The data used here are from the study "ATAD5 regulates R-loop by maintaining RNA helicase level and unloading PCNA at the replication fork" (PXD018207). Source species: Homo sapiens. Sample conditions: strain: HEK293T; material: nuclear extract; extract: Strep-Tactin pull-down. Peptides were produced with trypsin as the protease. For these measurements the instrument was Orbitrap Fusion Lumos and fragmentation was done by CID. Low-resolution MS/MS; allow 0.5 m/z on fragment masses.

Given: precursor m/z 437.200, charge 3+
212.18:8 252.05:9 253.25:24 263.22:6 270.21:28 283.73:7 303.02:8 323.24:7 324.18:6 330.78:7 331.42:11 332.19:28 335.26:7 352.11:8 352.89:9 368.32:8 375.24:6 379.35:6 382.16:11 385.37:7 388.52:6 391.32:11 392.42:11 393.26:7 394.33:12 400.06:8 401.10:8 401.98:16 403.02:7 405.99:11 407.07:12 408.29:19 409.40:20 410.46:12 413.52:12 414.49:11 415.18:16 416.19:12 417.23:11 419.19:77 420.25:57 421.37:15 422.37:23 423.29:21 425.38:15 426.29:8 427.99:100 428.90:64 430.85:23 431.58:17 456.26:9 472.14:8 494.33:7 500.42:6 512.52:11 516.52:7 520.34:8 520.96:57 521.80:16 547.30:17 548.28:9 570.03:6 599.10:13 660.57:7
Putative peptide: IRWC[+47.9847]RPDC[+57.0215]R, highly likely, 90%
Mods: trioxidation on C4 and carbamidomethylation on C8 | Calculated monoisotopic mass: 1308.5816 Da | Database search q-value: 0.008 | Residues whose order the peaks leave open: C8-R9
Assignments: 335.26 [y2], 547.30 [y4], 352.11 [y5(2+)], 427.99 [y6(2+)], 520.96 [y7(2+)], 599.10 [y8(2+)], 270.21 [b2], 456.26 [b3], 382.16 [b5(2+)], 430.85 [b6(2+)]